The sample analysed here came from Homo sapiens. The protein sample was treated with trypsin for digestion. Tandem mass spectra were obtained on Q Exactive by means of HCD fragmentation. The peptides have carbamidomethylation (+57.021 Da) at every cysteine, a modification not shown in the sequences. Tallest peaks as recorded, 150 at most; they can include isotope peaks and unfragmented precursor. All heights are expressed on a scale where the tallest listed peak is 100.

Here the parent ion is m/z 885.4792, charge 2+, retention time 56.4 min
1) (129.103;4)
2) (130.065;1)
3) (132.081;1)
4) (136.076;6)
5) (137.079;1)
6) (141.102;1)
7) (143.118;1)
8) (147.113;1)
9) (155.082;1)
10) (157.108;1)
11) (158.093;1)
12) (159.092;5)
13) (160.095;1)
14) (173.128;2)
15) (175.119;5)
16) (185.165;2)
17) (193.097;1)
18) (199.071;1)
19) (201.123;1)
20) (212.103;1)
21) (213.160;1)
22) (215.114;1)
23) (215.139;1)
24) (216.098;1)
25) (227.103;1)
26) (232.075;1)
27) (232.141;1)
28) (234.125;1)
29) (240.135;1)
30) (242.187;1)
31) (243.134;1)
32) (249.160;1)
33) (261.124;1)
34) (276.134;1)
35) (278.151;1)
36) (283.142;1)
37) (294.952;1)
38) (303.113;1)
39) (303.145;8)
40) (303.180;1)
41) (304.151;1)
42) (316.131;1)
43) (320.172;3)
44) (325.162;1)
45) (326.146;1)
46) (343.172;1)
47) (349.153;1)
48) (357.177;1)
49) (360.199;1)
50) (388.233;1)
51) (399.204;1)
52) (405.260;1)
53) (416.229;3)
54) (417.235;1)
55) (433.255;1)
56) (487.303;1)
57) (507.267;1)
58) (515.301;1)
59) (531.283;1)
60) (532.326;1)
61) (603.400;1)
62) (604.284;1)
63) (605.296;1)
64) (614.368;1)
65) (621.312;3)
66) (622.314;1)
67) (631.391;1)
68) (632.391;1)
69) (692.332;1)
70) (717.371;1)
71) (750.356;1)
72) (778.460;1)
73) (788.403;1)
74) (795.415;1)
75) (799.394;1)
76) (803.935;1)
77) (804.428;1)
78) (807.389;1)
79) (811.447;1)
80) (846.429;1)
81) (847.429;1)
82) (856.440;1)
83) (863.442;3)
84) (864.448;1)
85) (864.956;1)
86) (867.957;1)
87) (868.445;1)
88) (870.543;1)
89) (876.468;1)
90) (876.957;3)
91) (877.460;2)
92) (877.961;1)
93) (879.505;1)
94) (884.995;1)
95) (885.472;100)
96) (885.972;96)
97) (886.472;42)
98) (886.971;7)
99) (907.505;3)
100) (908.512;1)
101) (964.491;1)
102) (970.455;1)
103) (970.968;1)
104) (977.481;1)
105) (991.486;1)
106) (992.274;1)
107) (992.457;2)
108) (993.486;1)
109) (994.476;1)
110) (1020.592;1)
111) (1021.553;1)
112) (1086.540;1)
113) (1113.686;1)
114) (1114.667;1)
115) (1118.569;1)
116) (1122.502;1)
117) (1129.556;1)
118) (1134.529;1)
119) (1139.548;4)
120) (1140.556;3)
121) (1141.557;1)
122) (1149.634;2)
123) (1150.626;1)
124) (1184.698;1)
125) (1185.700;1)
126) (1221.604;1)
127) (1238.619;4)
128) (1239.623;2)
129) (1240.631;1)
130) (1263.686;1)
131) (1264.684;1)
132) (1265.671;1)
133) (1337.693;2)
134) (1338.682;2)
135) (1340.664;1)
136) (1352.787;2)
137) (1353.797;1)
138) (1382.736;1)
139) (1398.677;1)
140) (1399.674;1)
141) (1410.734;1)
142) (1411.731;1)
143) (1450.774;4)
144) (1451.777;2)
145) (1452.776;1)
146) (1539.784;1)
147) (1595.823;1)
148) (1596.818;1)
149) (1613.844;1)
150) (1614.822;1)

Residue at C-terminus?
Arginine (R)

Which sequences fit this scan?
YRLVVFELENFQGR (almost certain, 99%)

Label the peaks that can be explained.
136.08: imm. Y | 137.08: imm. Y M+1 | 157.11: y1-H2O | 158.09: y1-NH3 | 175.12: y1 | 185.17: internal-LV-CO | 213.16: internal-LV | 215.11: y2-NH3 | 215.14: internal-EL-CO | 232.14: y2 | 243.13: internal-EL | 276.13: internal-FQ | 303.15: b2-NH3 | 304.15: b2-NH3 M+1 | 320.17: b2 | 343.17: y3-NH3 | 357.18: internal-LEN | 360.20: y3 | 405.26: a3 | 416.23: b3-NH3 | 417.24: b3-NH3 M+1 | 433.26: b3 | 507.27: y4 | 515.30: b4-NH3 | 532.33: b4 | 603.40: a5 | 604.28: y5-NH3 | 614.37: b5-NH3 | 621.31: y5 | 622.31: y5 M+1 | 631.39: b5 | 632.39: b5 M+1 | 717.37: y12-NH3^2 | 750.36: y6 | 778.46: b6 | 795.42: y13-NH3^2 | 803.94: y13^2 | 863.44: y7 | 864.45: y7 M+1 | 876.47: precursor-H2O^2 | 876.96: precursor-NH3^2 | 877.46: precursor-NH3^2 M+1 | 877.96: precursor-NH3^2 M+2 | 879.51: a7 | 885.47: precursor^2 | 885.97: precursor^2 M+1 | 886.47: precursor^2 M+2 | 886.97: precursor^2 M+3 | 907.51: b7 | 908.51: b7 M+1 | 1020.59: b8 | 1139.55: y9 | 1140.56: y9 M+1 | 1141.56: y9 M+2 | 1149.63: b9 | 1221.60: y10-NH3 | 1238.62: y10 | 1239.62: y10 M+1 | 1240.63: y10 M+2 | 1263.69: b10 | 1264.68: b10 M+1 | 1337.69: y11 | 1410.73: b11 | 1411.73: b11 M+1 | 1450.77: y12 | 1451.78: y12 M+1 | 1452.78: y12 M+2 | 1595.82: b13 | 1596.82: b13 M+1

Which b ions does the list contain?
b2, b3, b4, b5, b6, b7, b8, b9, b10, b11 and b13.

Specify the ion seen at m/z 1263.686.
m/z 1263.686: b10, the first 10 residues (YRLVVFELEN), charge 1+.

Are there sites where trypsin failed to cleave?
The number of missed sites is 1: after R2.

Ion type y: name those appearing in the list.
y1, y2, y3, y4, y5, y6, y7, y9, y10, y11, y12 and y13.